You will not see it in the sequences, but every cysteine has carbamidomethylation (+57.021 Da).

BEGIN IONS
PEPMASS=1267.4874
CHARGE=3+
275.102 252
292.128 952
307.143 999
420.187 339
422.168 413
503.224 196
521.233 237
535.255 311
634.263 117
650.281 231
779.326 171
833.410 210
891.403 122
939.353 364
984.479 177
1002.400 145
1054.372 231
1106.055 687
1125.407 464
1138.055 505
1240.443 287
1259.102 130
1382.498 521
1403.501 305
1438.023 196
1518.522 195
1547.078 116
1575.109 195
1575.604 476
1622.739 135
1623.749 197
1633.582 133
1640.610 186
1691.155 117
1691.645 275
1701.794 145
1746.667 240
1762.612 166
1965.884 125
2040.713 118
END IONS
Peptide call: YQQTMGSLQPLCHTDYDEDDYDADCEDIDCK [99%]
Calculated monoisotopic mass: 3799.4542 Da
Error: -3.6 ppm
Backbone bonds with an ion: 19 of 30
Neutral mass: 3799.440 Da
Residues whose order the peaks leave open: Y1-Q2, G6-Q9, P10-D15, Y16-D17, C30-K31
Peak annotations: 307.143 [y2 +CK], 422.168 [y3 +D], 535.255 [y4 +I], 650.281 [y5 +D], 779.326 [y6 +E], 939.353 [y7 +C], 1054.372 [y8 +D], 1125.407 [y9 +A], 1240.443 [y10 +D], 1403.501 [y11 +Y], 1518.522 [y12 +D], 1633.582 [y13 +D], 1762.612 [y14 +E], 2040.713 [y16 +YD], 1382.498 [y22++], 1575.109 [y26++], 1640.610 [y27++ +M], 1691.155 [y28++ +T], 292.128 [b2 +YQ], 420.187 [b3 +Q], 521.233 [b4 +T], 1438.023 [y23-NH3++], 1746.667 [y29-NH3++], 275.102 [b2-NH3], 503.224 [b4-H2O], 634.263 [b5-H2O], 891.403 [b8-H2O], 1575.604 [y26++ isotope], 1691.645 [y28++ isotope]

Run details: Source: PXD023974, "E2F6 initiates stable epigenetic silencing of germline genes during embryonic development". Sample organism: Mus musculus. Conditions of this sample: strain: E14TG2a embryonic stem cells; material: nuclear extract; genotype: control (no tagged E2F6); treatment: anti-HA immunoprecipitation. Instrument used: Q Exactive Plus.